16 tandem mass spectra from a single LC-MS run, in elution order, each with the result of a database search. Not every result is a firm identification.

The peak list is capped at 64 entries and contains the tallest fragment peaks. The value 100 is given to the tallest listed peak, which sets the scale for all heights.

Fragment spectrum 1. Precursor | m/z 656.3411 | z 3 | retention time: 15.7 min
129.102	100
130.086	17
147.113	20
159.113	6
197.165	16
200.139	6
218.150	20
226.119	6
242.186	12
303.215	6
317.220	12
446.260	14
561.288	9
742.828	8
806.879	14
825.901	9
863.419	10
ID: KIIKDGEQHEDLN[Deamidated]EVAK
Confidence: 98%
PTMs: deamidation on N13
Elemental formula: C84H139N23O31
Calculated monoisotopic mass: 1966.0007 Da
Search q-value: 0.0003
Measured neutral mass: 1966.001 Da
Explained peaks: {"y1-H2O": 129.10, "y1-NH3": 130.09, "y1": 147.11, "y3 2+": 159.11, "y2-H2O": 200.14, "y2": 218.15, "b2": 242.19, "y3": 317.22, "y4": 446.26, "y5": 561.29, "y13 2+": 742.83, "y14 2+": 806.88, "b14 2+": 825.90, "y15 2+": 863.42}

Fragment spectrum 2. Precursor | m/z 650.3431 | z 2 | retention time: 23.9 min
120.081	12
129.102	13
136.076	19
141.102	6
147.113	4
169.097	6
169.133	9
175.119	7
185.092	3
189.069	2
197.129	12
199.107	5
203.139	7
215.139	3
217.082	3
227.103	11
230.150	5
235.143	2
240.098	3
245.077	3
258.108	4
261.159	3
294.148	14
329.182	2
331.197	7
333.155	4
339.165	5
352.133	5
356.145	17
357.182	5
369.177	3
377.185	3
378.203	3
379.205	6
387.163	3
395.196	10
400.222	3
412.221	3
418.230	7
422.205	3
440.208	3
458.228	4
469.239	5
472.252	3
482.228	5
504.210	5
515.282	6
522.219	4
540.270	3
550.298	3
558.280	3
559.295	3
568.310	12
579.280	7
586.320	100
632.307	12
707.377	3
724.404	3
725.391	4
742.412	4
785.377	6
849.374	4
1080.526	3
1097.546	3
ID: QSKPVTTPEEIA
Confidence: 30%
Measured neutral mass: 1298.672 Da
Explained peaks: {"y2": 203.14, "int(PEE)": 356.15, "y5-H2O": 540.27, "y5": 558.28, "y11 2+": 586.32, "b7-H2O": 724.40, "b7-NH3": 725.39, "b7": 742.41, "b10-NH3": 1080.53, "b10": 1097.55}

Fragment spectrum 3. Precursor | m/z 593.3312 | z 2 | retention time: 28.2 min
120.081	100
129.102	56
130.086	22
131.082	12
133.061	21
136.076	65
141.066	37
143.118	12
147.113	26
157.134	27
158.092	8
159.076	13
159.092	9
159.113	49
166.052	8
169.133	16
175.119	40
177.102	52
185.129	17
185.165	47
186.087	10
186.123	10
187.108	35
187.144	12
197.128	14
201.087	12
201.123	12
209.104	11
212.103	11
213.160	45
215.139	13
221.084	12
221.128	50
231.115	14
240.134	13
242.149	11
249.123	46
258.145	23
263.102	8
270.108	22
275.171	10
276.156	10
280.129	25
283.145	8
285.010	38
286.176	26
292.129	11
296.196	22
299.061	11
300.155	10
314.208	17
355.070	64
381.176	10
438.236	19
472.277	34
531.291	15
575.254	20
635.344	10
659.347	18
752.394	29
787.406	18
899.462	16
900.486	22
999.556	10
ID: SVVLQQGLADR
Confidence: 99%
PTMs: none
Elemental formula: C50H88N16O17
Calculated monoisotopic mass: 1184.6513 Da
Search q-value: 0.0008
Measured neutral mass: 1184.648 Da
Explained peaks: {"y1-NH3": 158.09, "a2": 159.11, "y1": 175.12, "b2": 187.11, "b3": 286.18, "y5": 531.29, "y6": 659.35, "y7": 787.41, "y8": 900.49, "y9": 999.56}

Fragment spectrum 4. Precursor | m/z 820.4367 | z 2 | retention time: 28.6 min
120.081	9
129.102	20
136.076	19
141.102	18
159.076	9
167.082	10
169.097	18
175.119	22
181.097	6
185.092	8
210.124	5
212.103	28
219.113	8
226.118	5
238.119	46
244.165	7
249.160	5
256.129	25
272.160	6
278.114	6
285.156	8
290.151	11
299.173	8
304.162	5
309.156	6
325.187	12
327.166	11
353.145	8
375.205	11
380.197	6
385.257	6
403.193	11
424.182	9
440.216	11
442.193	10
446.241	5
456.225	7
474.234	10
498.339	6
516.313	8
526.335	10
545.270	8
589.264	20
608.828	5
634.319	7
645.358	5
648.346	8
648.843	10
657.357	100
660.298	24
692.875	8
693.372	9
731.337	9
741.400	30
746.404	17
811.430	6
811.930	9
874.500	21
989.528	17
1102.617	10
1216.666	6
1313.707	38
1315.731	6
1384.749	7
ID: GTPAPNIDKTELVER
Confidence: 99%
PTMs: none
Elemental formula: C70H118N20O25
Calculated monoisotopic mass: 1638.8577 Da
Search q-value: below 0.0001
Measured neutral mass: 1638.859 Da
Explained peaks: {"int(PA-CO)": 141.10, "b2": 159.08, "int(PA)": 169.10, "y1": 175.12, "int(PN)": 212.10, "b3-H2O": 238.12, "b3": 256.13, "a4": 299.17, "y2": 304.16, "b4-H2O": 309.16, "int(PNI)": 325.19, "b4": 327.17, "int(PNID)": 440.22, "y4": 516.31, "y10 2+": 608.83, "b7-NH3": 634.32, "y5": 645.36, "y11-H2O 2+": 648.35, "y11-NH3 2+": 648.84, "y11 2+": 657.36, "y12 2+": 692.88, "y12 2+ iso1": 693.37, "y13 2+": 741.40, "y6": 746.40, "precursor-H2O 2+": 811.43, "precursor-NH3 2+": 811.93, "y7": 874.50, "y8": 989.53, "y9": 1102.62, "y11": 1313.71, "y12": 1384.75}

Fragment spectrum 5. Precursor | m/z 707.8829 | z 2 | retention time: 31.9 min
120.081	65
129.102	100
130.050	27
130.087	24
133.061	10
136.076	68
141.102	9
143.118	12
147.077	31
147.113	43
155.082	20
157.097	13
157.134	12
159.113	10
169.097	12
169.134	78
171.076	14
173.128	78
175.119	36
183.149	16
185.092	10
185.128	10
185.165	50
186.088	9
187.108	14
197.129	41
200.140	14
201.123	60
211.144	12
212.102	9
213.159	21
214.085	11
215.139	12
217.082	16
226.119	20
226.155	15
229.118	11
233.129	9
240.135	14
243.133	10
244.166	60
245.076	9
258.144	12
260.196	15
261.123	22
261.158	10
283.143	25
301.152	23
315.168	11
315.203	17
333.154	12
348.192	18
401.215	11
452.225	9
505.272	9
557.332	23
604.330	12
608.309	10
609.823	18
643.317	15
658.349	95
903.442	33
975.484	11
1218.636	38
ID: VPPGATYTAIEAPK
Confidence: 90%
PTMs: none
Elemental formula: C65H103N15O20
Calculated monoisotopic mass: 1413.7504 Da
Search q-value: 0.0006
Measured neutral mass: 1413.751 Da
Explained peaks: {"y1-H2O": 129.10, "y1-NH3": 130.09, "Imm-Y": 136.08, "y1": 147.11, "a2": 169.13, "b2": 197.13, "int(PGA)": 226.12, "y2-H2O": 226.16, "y2": 244.17, "y3": 315.20, "b6-H2O": 505.27, "y5": 557.33, "y12 2+": 609.82, "y13 2+": 658.35, "y12": 1218.64}

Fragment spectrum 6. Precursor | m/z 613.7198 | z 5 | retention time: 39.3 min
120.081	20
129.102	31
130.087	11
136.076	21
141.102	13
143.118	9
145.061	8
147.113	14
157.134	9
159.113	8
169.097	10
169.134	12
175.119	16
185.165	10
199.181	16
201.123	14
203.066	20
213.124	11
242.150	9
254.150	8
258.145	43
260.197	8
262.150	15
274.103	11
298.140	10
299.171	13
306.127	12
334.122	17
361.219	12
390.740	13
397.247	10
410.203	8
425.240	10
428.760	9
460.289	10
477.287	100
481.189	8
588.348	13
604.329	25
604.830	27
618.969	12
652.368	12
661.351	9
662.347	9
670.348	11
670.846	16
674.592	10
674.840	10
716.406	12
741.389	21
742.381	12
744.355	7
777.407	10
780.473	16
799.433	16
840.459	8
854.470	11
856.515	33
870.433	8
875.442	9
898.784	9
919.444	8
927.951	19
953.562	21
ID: SGLLAGDRLVEVN[Deamidated]GENVEKETHQQVVSR
Confidence: 95%
PTMs: deamidation on N13
Elemental formula: C128H214N40O47
Calculated monoisotopic mass: 3063.5585 Da
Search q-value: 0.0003
Measured neutral mass: 3063.563 Da
Explained peaks: {"b2": 145.06, "y1": 175.12, "int(LAG)": 242.15, "b3": 258.15, "y2": 262.15, "y3": 361.22, "y4": 460.29, "y5": 588.35, "y16 3+": 618.97, "b19 3+": 661.35, "y11 2+": 670.85, "y6": 716.41, "y13 2+": 777.41, "y15 2+": 870.43, "y24 3+": 898.78, "y16-NH3 2+": 919.44, "y16 2+": 927.95}

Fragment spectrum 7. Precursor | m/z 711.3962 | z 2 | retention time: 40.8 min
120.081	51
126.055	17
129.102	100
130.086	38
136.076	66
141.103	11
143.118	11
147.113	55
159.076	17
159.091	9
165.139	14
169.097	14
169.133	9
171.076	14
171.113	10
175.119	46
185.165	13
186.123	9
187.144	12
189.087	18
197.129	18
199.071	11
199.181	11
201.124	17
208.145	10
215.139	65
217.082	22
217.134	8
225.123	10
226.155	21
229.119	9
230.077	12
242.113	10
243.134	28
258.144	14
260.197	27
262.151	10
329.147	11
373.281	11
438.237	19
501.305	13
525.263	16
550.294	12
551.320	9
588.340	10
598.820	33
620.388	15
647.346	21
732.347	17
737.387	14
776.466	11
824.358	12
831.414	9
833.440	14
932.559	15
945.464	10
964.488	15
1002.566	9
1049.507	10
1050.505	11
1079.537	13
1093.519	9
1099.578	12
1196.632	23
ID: KPPPWNDVDILK
Confidence: 99%
PTMs: none
Elemental formula: C67H104N16O18
Calculated monoisotopic mass: 1420.7715 Da
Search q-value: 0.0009
Measured neutral mass: 1420.778 Da
Explained peaks: {"y1-H2O": 129.10, "y1-NH3": 130.09, "y1": 147.11, "Imm-W": 159.09, "b2-H2O": 208.15, "b2": 226.16, "y2": 260.20, "int(NDV)": 329.15, "y3": 373.28, "y9 2+": 550.29, "y10 2+": 598.82, "y11 2+": 647.35, "b9": 1049.51, "b9 iso1": 1050.51, "y9": 1099.58, "y10": 1196.63}

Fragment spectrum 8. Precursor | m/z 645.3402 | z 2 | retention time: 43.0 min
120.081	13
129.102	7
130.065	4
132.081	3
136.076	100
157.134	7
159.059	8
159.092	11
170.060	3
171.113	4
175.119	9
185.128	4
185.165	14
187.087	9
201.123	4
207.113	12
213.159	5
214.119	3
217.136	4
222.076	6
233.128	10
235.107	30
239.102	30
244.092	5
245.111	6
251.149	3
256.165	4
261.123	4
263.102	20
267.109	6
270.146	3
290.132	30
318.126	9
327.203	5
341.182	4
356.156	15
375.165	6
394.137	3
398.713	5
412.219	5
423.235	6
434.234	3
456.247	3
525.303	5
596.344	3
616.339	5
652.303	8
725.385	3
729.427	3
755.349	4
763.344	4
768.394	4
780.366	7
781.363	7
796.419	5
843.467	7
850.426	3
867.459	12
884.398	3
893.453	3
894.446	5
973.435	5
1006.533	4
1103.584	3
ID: VINEPTAAALAYG
Confidence: 99%
PTMs: none
Elemental formula: C58H92N14O19
Calculated monoisotopic mass: 1288.6663 Da
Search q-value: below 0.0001
Measured neutral mass: 1288.666 Da
Explained peaks: {"Imm-Y": 136.08, "a2": 185.17, "b2": 213.16, "int(AAA)": 214.12, "y2": 239.10, "int(AAL)": 256.17, "int(PTA)": 270.15, "b3": 327.20, "int(PTAA)": 341.18, "int(PTAAA)": 412.22, "b4": 456.25, "int(PTAAAL)": 525.30, "b7": 725.39, "b8": 796.42, "b9-NH3": 850.43, "b9": 867.46}

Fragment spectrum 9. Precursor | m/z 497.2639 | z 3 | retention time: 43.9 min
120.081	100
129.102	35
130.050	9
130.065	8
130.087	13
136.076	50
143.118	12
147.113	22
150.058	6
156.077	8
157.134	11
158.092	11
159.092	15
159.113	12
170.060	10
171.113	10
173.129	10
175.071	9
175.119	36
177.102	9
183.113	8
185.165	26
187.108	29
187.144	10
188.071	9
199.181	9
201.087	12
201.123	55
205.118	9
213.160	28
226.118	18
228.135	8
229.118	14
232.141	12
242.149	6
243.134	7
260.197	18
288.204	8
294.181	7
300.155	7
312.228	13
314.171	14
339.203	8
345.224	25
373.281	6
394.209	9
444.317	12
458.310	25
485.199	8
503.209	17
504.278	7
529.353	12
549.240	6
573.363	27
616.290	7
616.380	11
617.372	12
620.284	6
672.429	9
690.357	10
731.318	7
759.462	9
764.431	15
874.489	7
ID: DKGDSLDSVEALIK
Confidence: 99%
PTMs: none
Elemental formula: C63H108N16O25
Calculated monoisotopic mass: 1488.7672 Da
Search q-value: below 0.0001
Measured neutral mass: 1488.770 Da
Explained peaks: {"y1-H2O": 129.10, "y1-NH3": 130.09, "y1": 147.11, "y3 2+": 187.14, "b2-H2O": 226.12, "y2": 260.20, "y3": 373.28, "y4": 444.32, "b5-H2O": 485.20, "b5": 503.21, "y5": 573.36, "b6": 616.29, "y6": 672.43, "b7": 731.32, "y7": 759.46, "y8": 874.49}

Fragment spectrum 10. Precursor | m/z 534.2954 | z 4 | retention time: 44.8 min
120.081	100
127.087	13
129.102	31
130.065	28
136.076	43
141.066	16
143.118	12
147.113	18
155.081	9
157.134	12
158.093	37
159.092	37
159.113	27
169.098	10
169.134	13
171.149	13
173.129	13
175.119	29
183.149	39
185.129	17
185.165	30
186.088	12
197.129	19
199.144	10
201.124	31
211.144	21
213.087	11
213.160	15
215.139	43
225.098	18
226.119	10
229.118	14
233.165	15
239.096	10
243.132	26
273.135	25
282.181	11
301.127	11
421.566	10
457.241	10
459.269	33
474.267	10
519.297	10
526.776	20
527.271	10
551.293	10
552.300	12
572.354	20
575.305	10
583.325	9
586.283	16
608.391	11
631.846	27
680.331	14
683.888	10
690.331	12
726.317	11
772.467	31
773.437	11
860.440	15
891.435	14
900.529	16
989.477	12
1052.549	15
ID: NAFLSHVISQHQSLLGNIR
Confidence: 90%
PTMs: none
Elemental formula: C94H152N30O27
Calculated monoisotopic mass: 2133.1443 Da
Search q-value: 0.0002
Measured neutral mass: 2133.152 Da
Explained peaks: {"Imm-F": 120.08, "a2": 158.09, "y1": 175.12, "b2": 186.09, "y4": 459.27, "y9 2+": 519.30, "y5": 572.35, "y10 2+": 583.33, "y7": 772.47, "y8": 900.53}

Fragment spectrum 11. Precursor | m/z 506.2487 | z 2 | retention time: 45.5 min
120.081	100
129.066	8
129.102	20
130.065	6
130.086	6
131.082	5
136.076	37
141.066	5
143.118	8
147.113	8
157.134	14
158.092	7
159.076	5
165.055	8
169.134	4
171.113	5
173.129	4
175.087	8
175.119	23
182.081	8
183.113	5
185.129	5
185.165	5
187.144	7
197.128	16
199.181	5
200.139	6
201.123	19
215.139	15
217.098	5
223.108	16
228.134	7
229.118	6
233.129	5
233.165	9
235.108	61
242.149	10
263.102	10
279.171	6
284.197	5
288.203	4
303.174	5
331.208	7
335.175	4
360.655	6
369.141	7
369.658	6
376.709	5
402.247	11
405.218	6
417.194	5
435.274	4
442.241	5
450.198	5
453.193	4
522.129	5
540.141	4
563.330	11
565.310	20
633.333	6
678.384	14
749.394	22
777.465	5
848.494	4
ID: DFADQFLR
Confidence: 75%
Measured neutral mass: 1010.483 Da
Explained peaks: {"Imm-F": 120.08, "y1-NH3": 158.09, "y1": 175.12, "a2": 235.11, "b2": 263.10, "y2": 288.20, "y3": 435.27, "y4": 563.33, "y6": 749.39}

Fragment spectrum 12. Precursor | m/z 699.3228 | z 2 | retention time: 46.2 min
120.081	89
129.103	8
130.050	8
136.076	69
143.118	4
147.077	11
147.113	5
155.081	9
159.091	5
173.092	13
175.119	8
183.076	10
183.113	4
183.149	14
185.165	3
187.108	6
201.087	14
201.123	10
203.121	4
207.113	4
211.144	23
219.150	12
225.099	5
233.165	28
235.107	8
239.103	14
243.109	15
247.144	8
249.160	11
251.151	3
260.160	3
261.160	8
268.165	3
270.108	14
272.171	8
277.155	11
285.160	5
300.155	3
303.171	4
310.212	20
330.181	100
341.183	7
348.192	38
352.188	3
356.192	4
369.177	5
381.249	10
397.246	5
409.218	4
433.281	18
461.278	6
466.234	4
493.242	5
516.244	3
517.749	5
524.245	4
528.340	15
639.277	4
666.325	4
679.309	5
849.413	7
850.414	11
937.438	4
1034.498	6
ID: EAYPGDVFYLHS
Confidence: 85%
PTMs: none
Elemental formula: C66H88N14O20
Calculated monoisotopic mass: 1396.6299 Da
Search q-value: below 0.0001
Measured neutral mass: 1396.631 Da
Explained peaks: {"Imm-F": 120.08, "Imm-Y": 136.08, "a2": 173.09, "b2-H2O": 183.08, "b2": 201.09, "y2-H2O": 225.10, "y2": 243.11, "int(PGD)": 270.11, "y3": 356.19, "int(PGDV)": 369.18, "int(PGDVF)": 516.24, "y9 2+": 517.75, "y5": 666.33, "int(PGDVFY)": 679.31, "y8": 937.44, "y9": 1034.50}

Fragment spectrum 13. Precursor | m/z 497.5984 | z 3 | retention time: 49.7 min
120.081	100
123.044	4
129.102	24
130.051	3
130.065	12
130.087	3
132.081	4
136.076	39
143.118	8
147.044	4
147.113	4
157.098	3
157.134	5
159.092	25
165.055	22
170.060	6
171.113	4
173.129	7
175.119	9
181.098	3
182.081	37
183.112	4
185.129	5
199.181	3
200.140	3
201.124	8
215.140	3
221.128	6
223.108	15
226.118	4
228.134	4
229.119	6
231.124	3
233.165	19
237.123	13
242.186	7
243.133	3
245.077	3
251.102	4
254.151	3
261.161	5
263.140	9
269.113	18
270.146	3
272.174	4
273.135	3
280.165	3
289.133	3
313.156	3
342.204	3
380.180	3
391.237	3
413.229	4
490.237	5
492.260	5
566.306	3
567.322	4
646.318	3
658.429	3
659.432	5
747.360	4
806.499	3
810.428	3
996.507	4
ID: KHFPSVNWLISY
Confidence: 75%
Measured neutral mass: 1489.773 Da
Explained peaks: {"Imm-F": 120.08, "Imm-Y": 136.08, "Imm-W": 159.09, "int(IS-CO)": 173.13, "y1": 182.08, "int(IS-H2O)": 183.11, "int(IS)": 201.12, "y2-H2O": 251.10, "y2": 269.11, "b3": 413.23, "b8-NH3 2+": 490.24, "b7": 810.43, "b8": 996.51}

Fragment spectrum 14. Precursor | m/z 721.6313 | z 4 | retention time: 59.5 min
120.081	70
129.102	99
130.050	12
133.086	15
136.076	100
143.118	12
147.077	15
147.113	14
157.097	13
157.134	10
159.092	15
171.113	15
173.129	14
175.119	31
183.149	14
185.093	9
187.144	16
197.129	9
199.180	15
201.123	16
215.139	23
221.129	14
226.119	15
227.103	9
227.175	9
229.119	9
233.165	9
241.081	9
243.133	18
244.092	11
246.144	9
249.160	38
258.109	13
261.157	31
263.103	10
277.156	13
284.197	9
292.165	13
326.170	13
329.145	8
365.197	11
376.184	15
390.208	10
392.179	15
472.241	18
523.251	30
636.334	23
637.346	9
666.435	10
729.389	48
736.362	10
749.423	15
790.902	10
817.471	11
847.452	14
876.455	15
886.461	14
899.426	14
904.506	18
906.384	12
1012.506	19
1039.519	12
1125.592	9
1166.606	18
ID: YKPSLDLLEQQHQLIQEALIFDNK
Confidence: 90%
PTMs: none
Elemental formula: C131H207N33O40
Calculated monoisotopic mass: 2882.5178 Da
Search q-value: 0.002
Measured neutral mass: 2882.496 Da
Explained peaks: {"Imm-F": 120.08, "y1-H2O": 129.10, "Imm-Y": 136.08, "y1": 147.11, "y2": 261.16, "b2": 292.17, "int(QEA)": 329.15, "y3": 376.18, "y4": 523.25, "y5": 636.33, "y6": 749.42, "b13 2+": 790.90, "b14 2+": 847.45}

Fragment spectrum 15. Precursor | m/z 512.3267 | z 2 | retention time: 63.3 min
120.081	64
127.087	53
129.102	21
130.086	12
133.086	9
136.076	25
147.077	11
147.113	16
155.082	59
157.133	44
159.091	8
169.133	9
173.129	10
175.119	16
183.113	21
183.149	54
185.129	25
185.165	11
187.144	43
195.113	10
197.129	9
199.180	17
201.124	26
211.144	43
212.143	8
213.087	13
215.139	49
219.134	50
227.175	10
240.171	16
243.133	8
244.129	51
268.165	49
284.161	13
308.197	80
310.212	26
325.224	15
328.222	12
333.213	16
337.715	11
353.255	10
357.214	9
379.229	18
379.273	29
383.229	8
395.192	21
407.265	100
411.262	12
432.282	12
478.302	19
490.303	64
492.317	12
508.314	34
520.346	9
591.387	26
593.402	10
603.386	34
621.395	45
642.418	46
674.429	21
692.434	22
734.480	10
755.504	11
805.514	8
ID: LAPPLVTLLS
Confidence: 99%
PTMs: none
Elemental formula: C49H86N10O13
Calculated monoisotopic mass: 1022.6376 Da
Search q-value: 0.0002
Measured neutral mass: 1022.639 Da
Explained peaks: {"a2": 157.13, "b2": 185.13, "y2-H2O": 201.12, "y2": 219.13, "b4": 379.23, "b5": 492.32, "b6": 591.39, "b7-H2O": 674.43, "b7": 692.43, "b8": 805.51}

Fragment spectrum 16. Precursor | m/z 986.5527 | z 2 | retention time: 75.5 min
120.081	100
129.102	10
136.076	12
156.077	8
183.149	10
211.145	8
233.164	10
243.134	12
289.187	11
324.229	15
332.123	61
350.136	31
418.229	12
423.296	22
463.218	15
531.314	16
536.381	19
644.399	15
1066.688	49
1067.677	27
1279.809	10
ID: DSFLETNVPLLVLIEAAK
Confidence: 90%
PTMs: none
Elemental formula: C91H150N20O28
Calculated monoisotopic mass: 1971.0928 Da
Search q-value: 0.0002
Measured neutral mass: 1971.091 Da
Explained peaks: {"Imm-F": 120.08, "y1-H2O": 129.10, "int(PL-CO)": 183.15, "int(PL)": 211.15, "int(LE)": 243.13, "y3": 289.19, "int(PLL)": 324.23, "b3-H2O": 332.12, "b3": 350.14, "y4": 418.23, "int(VPLL)": 423.30, "b4": 463.22, "y5": 531.31, "int(PLLVL)": 536.38, "y6": 644.40, "y10": 1066.69, "y12": 1279.81}

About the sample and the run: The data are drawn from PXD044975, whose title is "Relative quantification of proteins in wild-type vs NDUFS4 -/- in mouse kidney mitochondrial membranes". The sample was prepared from Mus musculus. The study examines how loss of complex I subunit NDUFS4, in a mouse model of Leigh syndrome, affects complex I structure, assembly and function. This dataset gives label-free relative quantification of proteins in kidney mitochondrial membranes from wild-type and ndufs4 knockout littermates, with repeated injections of one sample per genotype. Conditions of this sample: material: kidney mitochondrial membranes; genotype: wild type; health: healthy; time: age 4-5 weeks. Enzyme used for proteolysis: trypsin. Mass spectrometer: Q Exactive HF. Fragmentation method: HCD.